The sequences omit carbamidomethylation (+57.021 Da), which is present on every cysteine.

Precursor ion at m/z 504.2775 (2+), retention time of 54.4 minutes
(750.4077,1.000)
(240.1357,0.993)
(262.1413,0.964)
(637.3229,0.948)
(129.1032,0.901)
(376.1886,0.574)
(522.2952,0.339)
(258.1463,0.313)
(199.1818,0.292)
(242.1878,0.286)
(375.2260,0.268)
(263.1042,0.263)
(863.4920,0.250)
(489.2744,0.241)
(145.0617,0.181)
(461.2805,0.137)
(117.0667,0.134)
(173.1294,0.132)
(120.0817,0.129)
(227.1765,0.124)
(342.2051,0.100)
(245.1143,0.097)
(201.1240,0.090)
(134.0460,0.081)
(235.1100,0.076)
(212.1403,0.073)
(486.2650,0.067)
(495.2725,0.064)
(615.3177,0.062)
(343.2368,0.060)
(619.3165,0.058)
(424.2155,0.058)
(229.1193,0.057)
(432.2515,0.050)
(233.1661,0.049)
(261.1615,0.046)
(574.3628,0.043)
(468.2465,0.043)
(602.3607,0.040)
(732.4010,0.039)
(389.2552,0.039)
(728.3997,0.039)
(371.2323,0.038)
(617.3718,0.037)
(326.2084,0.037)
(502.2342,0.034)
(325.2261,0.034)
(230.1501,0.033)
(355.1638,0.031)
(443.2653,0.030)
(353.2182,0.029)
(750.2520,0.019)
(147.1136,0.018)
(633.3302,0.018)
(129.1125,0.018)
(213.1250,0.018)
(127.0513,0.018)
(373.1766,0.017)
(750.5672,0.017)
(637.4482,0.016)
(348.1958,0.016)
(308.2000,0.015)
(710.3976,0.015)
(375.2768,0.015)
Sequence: GSLLDFLKD, 99%
PTMs: none
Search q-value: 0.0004
Observed mass: 1006.540 Da
Peptide ends: one end was not made by the enzyme
What each peak is:
(750.4077,1.000) = y(6)
(240.1357,0.993) = b(3)-H2O
(262.1413,0.964) = y(2)
(637.3229,0.948) = y(5)
(129.1032,0.901) = none
(376.1886,0.574) = internal-LDF
(522.2952,0.339) = y(4)
(258.1463,0.313) = b(3)
(199.1818,0.292) = internal-LL-CO
(242.1878,0.286) = internal-LK
(375.2260,0.268) = y(3)
(263.1042,0.263) = internal-DF
(863.4920,0.250) = y(7)
(489.2744,0.241) = internal-LLDF
(145.0617,0.181) = b(2)
(461.2805,0.137) = none
(117.0667,0.134) = a(2)
(173.1294,0.132) = internal-SL-CO
(120.0817,0.129) = F immonium
(227.1765,0.124) = internal-LL
(342.2051,0.100) = internal-LLD
(245.1143,0.097) = y(2)-NH3
(201.1240,0.090) = internal-SL
(134.0460,0.081) = y(1)
(235.1100,0.076) = internal-DF-CO
(212.1403,0.073) = none
(486.2650,0.067) = none
(495.2725,0.064) = prec-H2O++
(615.3177,0.062) = b(6)-H2O
(343.2368,0.060) = a(4)
(619.3165,0.058) = y(5)-H2O
(424.2155,0.058) = none
(229.1193,0.057) = internal-LD
(432.2515,0.050) = y(7)++
(233.1661,0.049) = internal-FL-CO
(261.1615,0.046) = internal-FL
(574.3628,0.043) = none
(468.2465,0.043) = b(5)-H2O
(602.3607,0.040) = none
(732.4010,0.039) = y(6)-H2O
(389.2552,0.039) = internal-FLK
(728.3997,0.039) = b(7)-H2O
(371.2323,0.038) = b(4)
(617.3718,0.037) = none
(326.2084,0.037) = none
(502.2342,0.034) = none
(325.2261,0.034) = none
(230.1501,0.033) = a(3)
(355.1638,0.031) = none
(443.2653,0.030) = none
(353.2182,0.029) = b(4)-H2O
(750.2520,0.019) = none
(147.1136,0.018) = none
(633.3302,0.018) = b(6)
(129.1125,0.018) = none
(213.1250,0.018) = none
(127.0513,0.018) = b(2)-H2O
(373.1766,0.017) = none
(750.5672,0.017) = none
(637.4482,0.016) = none
(348.1958,0.016) = none
(308.2000,0.015) = none
(710.3976,0.015) = none
(375.2768,0.015) = none

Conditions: Recorded for this sample: run type: standard; material: synthetic tryptic peptide pool. Acquisition details: instrument Orbitrap Fusion ETD, fragmentation HCD. The sample consists of synthetic peptides.